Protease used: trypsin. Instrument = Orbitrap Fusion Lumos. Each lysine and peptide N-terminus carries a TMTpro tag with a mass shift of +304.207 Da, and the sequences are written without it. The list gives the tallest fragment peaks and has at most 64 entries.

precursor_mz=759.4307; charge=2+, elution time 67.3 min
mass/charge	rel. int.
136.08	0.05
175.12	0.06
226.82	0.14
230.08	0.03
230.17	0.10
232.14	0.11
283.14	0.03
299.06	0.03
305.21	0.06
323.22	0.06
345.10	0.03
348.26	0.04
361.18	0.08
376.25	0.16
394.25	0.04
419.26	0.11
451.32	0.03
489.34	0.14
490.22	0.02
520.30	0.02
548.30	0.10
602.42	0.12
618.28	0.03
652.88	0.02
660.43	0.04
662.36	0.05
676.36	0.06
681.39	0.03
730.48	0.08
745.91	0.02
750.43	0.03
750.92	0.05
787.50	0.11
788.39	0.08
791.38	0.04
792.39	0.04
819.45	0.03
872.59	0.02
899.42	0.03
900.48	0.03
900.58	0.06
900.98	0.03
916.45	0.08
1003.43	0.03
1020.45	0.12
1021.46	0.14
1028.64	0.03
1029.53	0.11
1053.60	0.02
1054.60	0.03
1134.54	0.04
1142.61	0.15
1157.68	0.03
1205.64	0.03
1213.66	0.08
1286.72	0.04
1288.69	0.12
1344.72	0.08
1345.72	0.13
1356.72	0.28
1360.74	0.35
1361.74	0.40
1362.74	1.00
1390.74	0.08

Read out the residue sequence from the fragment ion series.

With a charge of 2+, the precursor at m/z 759.4307 amounts to 1516.847 Da as a neutral molecule.

Here is the y series, read from the C-terminus and starting from water plus a proton (19.018):
y1 175.12: +156.10 = R
y2 232.14: +57.02 = G
y3 361.18: +129.04 = E
y4 490.22: +129.04 = E
y5 618.28: +128.06 = Q
y7 788.39: +170.11 = a gap consistent with A + V, or G + L/I
y8 916.45: +128.06 = Q
y9 1029.53: +113.08 = L/I
y10 1142.61: +113.08 = L/I
Step from the last y ion to MH+: 375.24 = A with the terminal +304.21

With a proton (1.007) as the starting point, the b ladder from the N-terminus reads:
b1 376.25: +375.24 = A with the terminal +304.21
b2 489.34: +113.09 = L/I
b3 602.42: +113.08 = L/I
b4 730.48: +128.06 = Q
b5 787.50: +57.02 = G
b6 900.58: +113.08 = L/I
b7 1028.64: +128.06 = Q
b8 1157.68: +129.04 = E
b9 1286.72: +129.04 = E
How far from the last b ion to MH+ minus water? 213.12 = a gap consistent with G + R, or N + V

Peptide match ALLQGLQEEGR; calc. mass 1516.853 Da. These steps cannot tell L from I.

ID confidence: 99%
Ions assigned: {"y1": 175.12, "y2": 232.14, "tag ion": 305.21, "a1": 348.26, "y3": 361.18, "b1": 376.25, "b2": 489.34, "y4": 490.22, "b3": 602.42, "y5": 618.28, "b4": 730.48, "prec-H2O²⁺": 750.43, "prec-NH3²⁺": 750.92, "b5": 787.50, "y7": 788.39, "a6": 872.59, "y8-NH3": 899.42, "b6": 900.58, "y8": 916.45, "b7": 1028.64, "y9": 1029.53, "y10": 1142.61, "b8": 1157.68, "b9": 1286.72}